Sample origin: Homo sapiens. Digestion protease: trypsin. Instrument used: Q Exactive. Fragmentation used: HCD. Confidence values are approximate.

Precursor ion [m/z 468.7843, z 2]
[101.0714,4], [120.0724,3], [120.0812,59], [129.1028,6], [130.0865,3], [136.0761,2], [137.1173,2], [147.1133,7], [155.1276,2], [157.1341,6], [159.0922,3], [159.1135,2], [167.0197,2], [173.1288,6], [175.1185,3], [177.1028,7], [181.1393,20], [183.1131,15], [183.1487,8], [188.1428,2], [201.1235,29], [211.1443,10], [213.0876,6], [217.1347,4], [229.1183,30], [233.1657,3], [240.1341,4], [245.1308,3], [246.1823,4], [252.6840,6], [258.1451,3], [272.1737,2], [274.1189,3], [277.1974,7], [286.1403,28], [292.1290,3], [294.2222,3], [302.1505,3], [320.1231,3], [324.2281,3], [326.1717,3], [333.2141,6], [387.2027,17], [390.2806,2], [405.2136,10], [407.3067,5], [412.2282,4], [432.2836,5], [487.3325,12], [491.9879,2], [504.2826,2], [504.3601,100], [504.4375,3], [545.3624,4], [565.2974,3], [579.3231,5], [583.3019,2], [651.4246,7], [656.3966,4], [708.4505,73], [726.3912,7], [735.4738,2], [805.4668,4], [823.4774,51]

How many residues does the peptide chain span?
Residue count: 8.

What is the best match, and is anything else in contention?
LDGFPLLR(+6.02), confident, 99%

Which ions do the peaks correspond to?
immonium F 120.0812
y1 181.1393
internal PL-CO 183.1487
a2 201.1235
internal PL 211.1443
internal FP-CO 217.1347
b2 229.1183
internal FP 245.1308
y4²⁺ 252.6840
a3 258.1451
y2-NH3 277.1974
b3 286.1403
y2 294.2222
internal GFP 302.1505
internal DGF 320.1231
internal PLL 324.2281
y3-NH3 390.2806
y3 407.3067
y4-NH3 487.3325
y4 504.3601
y5 651.4246
y6 708.4505
y7-H2O 805.4668
y7 823.4774

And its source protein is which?
U2 small nuclear ribonucleoprotein A' (SNRPA1, P09661), residues 57 to 64.

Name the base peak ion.
m/z 504.3601, ion y4, the last 4 residues (PLLR), charge 1+.